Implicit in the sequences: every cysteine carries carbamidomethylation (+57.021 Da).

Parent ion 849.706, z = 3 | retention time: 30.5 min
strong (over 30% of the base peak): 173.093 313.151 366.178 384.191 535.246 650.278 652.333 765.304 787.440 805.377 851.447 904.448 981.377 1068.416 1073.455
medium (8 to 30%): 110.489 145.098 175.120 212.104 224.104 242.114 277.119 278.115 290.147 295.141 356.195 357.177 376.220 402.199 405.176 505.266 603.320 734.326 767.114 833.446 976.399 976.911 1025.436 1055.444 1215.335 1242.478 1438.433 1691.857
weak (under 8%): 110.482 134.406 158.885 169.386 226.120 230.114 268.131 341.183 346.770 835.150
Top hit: TAASAPPPPSEEAVSSSSEDDSGTDR
Confidence: strong
Mods: none
Share of listed intensity explained: 46%
From protein: Polyphosphoinositide phosphatase (FIG4, Q92562)
Residues: 741-766
Fragment ions: a2 (145.098); b2 (173.093); y1 (175.120); int AAS-H2O (212.104); b3-H2O (226.120); int AAS (230.114); y5²⁺ (268.131); y2 (290.147); b4-H2O (313.151); b5-H2O (384.191); b5 (402.199); y5 (535.246); y6 (650.278); y7 (765.304); y19²⁺ (976.399); y9 (981.377); y10 (1068.416); y21²⁺ (1073.455); y12 (1242.478)

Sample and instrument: Sample from Homo sapiens. Digestion of the proteins employed trypsin. Fragmentation | HCD.